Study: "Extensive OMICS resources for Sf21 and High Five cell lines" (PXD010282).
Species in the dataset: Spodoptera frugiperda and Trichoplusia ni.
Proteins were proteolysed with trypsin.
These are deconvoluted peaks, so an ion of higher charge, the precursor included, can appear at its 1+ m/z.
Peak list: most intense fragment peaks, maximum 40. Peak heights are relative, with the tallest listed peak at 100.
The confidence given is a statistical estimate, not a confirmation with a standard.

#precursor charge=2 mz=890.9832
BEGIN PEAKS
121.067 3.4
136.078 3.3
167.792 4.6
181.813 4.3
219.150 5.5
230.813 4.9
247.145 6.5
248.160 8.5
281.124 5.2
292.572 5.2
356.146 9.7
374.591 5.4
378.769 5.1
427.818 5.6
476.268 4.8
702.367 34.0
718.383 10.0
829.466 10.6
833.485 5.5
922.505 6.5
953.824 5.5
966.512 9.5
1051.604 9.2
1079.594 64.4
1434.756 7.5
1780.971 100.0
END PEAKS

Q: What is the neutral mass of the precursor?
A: 1779.952 Da, which is the difference m/z − 1.00728 multiplied by 2.

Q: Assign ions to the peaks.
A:
248.160,y2 +TK
476.268,y4 +EV
702.367,y6 +PE
247.145,b2 +FV
829.466,b7
966.512,b8 +H
1079.594,b9 +I
1434.756,b12 +PEE
219.150,a2
1051.604,a9
356.146,int. PEE

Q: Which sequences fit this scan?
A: FVPTRLDHIPEEVTK (prob. 99%)

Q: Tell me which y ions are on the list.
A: y2, y4 and y6.